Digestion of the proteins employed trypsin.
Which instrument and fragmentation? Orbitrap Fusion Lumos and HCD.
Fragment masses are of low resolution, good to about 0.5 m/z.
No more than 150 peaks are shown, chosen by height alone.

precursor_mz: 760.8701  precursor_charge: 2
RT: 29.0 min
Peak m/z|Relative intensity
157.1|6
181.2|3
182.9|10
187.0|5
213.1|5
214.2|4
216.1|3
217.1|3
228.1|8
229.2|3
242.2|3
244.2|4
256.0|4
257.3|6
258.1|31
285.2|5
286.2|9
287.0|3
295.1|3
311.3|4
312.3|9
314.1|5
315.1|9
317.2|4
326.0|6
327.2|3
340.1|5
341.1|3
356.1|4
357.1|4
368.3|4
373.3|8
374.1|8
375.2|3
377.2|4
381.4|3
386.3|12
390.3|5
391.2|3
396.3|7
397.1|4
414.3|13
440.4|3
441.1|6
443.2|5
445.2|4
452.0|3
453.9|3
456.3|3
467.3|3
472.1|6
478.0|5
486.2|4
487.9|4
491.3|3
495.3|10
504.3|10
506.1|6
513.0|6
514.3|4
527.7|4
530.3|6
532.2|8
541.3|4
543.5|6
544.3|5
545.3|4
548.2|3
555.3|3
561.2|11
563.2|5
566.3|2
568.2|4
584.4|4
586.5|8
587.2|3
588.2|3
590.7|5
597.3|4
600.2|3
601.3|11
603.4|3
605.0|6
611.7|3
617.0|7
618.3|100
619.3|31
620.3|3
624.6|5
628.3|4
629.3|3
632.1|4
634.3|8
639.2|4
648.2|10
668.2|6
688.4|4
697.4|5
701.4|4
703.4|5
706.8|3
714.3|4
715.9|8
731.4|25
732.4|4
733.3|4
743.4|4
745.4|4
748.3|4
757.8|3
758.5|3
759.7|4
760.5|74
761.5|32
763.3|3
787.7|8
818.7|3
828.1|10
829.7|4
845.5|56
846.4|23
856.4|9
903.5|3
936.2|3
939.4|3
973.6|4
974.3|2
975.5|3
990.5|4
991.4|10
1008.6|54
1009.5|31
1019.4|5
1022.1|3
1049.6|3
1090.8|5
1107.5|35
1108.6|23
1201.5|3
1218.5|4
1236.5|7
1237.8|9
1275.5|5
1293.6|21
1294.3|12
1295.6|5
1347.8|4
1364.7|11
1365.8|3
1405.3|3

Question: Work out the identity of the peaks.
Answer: y3+ = 390.3, y4+ = 504.3, y5+ = 561.2, y6+ = 618.3, y7+ = 731.4, y8+ = 845.5, y9+ = 1008.6, y10+ = 1107.5, y11+ = 1236.5, y12+ = 1293.6, y13+ = 1364.7, b2+ = 157.1, b3+ = 228.1, b4+ = 285.2, b5+ = 414.3, b9+ = 903.5, y4-H2O+ = 486.2, y6-NH3+ = 601.3, y9-H2O+ = 990.5, b5-H2O+ = 396.3, b6-H2O+ = 495.3, a5+ = 386.3, y6+ iso1 = 619.3, y8+ iso1 = 846.4, y9+ iso1 = 1009.5, y10+ iso1 = 1108.6, y13+ iso1 = 1365.8

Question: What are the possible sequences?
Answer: GVAGEVYNIGGNNEK (99%)

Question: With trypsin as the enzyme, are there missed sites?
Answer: It has none.

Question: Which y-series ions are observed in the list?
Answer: y3, y4, y5, y6, y7, y8, y9, y10, y11, y12 and y13.

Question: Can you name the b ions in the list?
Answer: b2, b3, b4, b5 and b9.